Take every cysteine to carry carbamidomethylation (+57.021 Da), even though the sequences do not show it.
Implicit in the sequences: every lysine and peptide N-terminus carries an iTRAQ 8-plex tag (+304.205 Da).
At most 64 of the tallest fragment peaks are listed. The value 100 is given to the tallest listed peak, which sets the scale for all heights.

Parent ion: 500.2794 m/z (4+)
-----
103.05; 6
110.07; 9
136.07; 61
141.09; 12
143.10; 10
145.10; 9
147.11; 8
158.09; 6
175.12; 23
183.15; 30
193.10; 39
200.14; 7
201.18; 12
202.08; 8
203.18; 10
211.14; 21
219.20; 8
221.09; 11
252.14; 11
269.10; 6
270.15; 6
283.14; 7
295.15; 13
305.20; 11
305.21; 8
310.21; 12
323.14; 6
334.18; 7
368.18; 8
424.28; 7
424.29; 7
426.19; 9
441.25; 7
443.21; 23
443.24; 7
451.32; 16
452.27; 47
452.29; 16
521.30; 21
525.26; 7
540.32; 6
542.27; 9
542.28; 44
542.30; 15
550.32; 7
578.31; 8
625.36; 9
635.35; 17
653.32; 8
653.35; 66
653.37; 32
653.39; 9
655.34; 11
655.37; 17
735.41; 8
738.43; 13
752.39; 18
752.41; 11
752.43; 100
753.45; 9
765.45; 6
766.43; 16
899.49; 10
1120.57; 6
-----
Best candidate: FSNLLGYFPIVMHR [0.99]
Modified residues: only the fixed ones
Elemental formula: C88[13C]7H144N23[15N]O21S
Calculated mass: 1997.0864 Da
Explained intensity: 65%
Backbone bonds with an ion: 9 of 13
Measured neutral mass: 1997.088 Da
Assignments: 175.12: y(1), 443.21: y(3), 542.28: y(4), 655.37: y(5), 752.43: y(6), 899.49: y(7), 452.27: b(1), 653.35: b(3), 766.43: b(4), 158.09: y(1)-NH3, 295.15: y(2)-NH3, 426.19: y(3)-NH3, 525.26: y(4)-NH3, 735.41: y(6)-NH3, 521.30: b(2)-H2O, 635.35: b(3)-H2O, 424.29: a(1), 625.36: a(3), 183.15: int PI-CO, 193.10: int GY-CO, 211.14: int PI, 221.09: int GY, 310.21: int PIV, 334.18: int LGY, 441.25: int PIVM, 578.31: int PIVMH, 110.07: Imm-H, 136.07: Imm-Y, 305.21: cleaved tag

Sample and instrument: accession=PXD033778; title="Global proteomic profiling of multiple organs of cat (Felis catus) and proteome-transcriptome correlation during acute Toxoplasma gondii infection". Species sampled: Felis catus. Experimental condition: time: 7 days post-infection. The digestion used trypsin. Note that the instrument was TripleTOF 5600.